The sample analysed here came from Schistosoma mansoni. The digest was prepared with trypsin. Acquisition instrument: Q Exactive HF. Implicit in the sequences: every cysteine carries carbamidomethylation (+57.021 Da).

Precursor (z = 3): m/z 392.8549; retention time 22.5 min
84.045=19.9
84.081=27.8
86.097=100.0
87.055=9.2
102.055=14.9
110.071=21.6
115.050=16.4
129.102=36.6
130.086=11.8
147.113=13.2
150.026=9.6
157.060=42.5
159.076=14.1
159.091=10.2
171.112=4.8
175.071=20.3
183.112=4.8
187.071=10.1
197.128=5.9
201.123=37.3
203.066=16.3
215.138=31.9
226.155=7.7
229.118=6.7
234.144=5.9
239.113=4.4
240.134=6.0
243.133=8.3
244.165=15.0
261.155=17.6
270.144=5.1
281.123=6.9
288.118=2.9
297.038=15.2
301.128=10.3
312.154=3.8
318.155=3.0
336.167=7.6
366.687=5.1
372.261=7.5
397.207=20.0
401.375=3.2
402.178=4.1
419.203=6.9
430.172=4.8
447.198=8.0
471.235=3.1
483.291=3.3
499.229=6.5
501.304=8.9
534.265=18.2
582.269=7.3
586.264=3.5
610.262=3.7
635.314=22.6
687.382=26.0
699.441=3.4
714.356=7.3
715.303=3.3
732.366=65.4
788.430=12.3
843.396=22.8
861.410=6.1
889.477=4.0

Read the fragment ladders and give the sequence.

The 3+ precursor at m/z 392.8549 corresponds to a neutral mass of 1175.543 Da.

Take water plus a proton (19.018) as the start and read the y series from the C-terminus:
y1 147.113: +128.095 = K
y2 234.144: +87.031 = S
y3 397.207: +163.063 = Y
y4 534.265: +137.058 = H
y5 635.314: +101.049 = T
y6 732.366: +97.052 = P
y7 861.410: +129.044 = E
From the final y ion to the full peptide (MH+): 315.14 = a gap that could be E + W

So far the sequence reads [315.14 Da]EPTHYSK, with masses in place of the unread parts.

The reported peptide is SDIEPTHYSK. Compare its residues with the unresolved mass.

SDI accounts for the 315.14 gap (calc. 315.143).
Its calculated mass is 1175.546 Da, and the precursor gives 1175.543.

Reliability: very strong, 99%
Annotated peaks:
84.05 → E-18 immonium
84.08 → K-17 immonium
86.10 → L/I immonium
102.06 → E immonium
110.07 → H immonium
129.10 → y1-18
130.09 → y1-17
147.11 → y1
175.07 → a2
201.12 → DI-28 internal
203.07 → b2
215.14 → IE-28 internal
229.12 → DI internal
234.14 → y2
239.11 → TH internal
243.13 → IE internal
301.13 → HY internal
318.16 → PTH-18 internal
336.17 → PTH internal
366.69 → y6^2
397.21 → y3
402.18 → THY internal
499.23 → PTHY internal
534.27 → y4
586.26 → PTHYS internal
635.31 → y5
714.36 → y6-18
732.37 → y6
843.40 → y7-18
861.41 → y7
Probably co-isolated: TGETTWEKPK [z=3] - b2 159.08, y2 244.17, b3 288.12, y3 372.26, y4 501.30, y5 687.38, y6 788.43, y7 889.48